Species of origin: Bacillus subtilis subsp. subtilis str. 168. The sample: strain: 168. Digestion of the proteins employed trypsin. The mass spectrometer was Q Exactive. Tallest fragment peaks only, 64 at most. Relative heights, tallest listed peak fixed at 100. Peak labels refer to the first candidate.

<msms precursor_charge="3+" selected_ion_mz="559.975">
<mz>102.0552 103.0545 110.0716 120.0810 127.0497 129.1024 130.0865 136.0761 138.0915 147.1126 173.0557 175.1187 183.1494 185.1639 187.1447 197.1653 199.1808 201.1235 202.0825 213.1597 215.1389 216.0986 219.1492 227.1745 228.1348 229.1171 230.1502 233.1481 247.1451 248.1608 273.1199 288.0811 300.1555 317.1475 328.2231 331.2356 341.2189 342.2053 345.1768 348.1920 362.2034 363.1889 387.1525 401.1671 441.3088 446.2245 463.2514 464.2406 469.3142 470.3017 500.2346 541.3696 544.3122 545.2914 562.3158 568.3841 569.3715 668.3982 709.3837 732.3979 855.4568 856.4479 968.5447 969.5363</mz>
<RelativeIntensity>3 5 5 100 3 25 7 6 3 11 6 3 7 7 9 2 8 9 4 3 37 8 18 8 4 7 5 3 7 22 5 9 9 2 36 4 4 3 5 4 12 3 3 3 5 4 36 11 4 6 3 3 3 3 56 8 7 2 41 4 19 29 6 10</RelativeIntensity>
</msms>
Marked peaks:
  120.0810 imm(F)
  129.1024 y1-H2O
  130.0865 y1-NH3
  147.1126 y1
  173.0557 int. GD
  185.1639 int. LV-CO
  201.1235 int. VT
  213.1597 int. LV
  216.0986 int. TN
  219.1492 int. FV-CO
  228.1348 int. VQ
  229.1171 int. DL
  230.1502 y2-H2O
  247.1451 int. FV
  248.1608 y2
  288.0811 int. GDD
  317.1475 int. TNT
  341.2189 int. VQL
  345.1768 y3-NH3
  348.1920 int. FVT
  362.2034 y3
  387.1525 int. VGDD
  401.1671 int. GDDL
  446.2245 y4-NH3
  463.2514 y4
  469.3142 b4
  544.3122 y5-H2O
  545.2914 y5-NH3
  562.3158 y5
  568.3841 b5
  709.3837 y6
  855.4568 b8
  968.5447 b9
Ranking:
1) KVQLVGDDLFVTNTK isolated at M+1 - 65%
2) KVQ[+0.9840]LVGDDLFVTNTK - 20%
The 1 Da shift has two readings: isotope or deamidation.
Organism: Bacillus subtilis | Measured neutral mass: 1676.903 Da (M+1 peak)